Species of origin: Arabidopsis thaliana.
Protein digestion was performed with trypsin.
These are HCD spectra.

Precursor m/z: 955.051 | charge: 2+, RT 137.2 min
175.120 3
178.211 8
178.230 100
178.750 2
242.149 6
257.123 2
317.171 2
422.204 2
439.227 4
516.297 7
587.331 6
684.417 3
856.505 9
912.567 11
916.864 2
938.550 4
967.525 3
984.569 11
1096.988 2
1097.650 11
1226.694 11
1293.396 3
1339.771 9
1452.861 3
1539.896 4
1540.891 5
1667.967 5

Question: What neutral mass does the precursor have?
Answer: 1908.087 Da, calculated as (m/z − 1.00728) × 2.

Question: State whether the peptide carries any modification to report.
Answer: No modifications to list.

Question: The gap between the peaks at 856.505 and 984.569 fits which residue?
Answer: The spacing of 128.064 matches glutamine (Q), whose residue mass is 128.059.

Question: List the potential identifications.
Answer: IQQSLLEIQGVIAPLMR
Est. probability: 99%
Alternative assignments: none

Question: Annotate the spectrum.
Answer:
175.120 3 y1
178.211 8 unassigned
178.230 100 unassigned
178.750 2 unassigned
242.149 6 b2
257.123 2 unassigned
317.171 2 unassigned
422.204 2 unassigned
439.227 4 b4-H2O
516.297 7 y4
587.331 6 y5
684.417 3 unassigned
856.505 9 y8
912.567 11 unassigned
916.864 2 unassigned
938.550 4 unassigned
967.525 3 y9-NH3
984.569 11 y9
1096.988 2 unassigned
1097.650 11 y10
1226.694 11 y11
1293.396 3 unassigned
1339.771 9 y12
1452.861 3 y13
1539.896 4 y14
1540.891 5 y14 M+1
1667.967 5 y15

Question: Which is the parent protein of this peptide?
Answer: Protein SLOW WALKER 1 (SWA1, O82266), residues 509 to 525 (shared; other genes: 2).

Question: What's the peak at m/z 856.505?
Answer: You are looking at y8 at m/z 856.505, which corresponds to the last 8 residues (GVIAPLMR), charge 1+.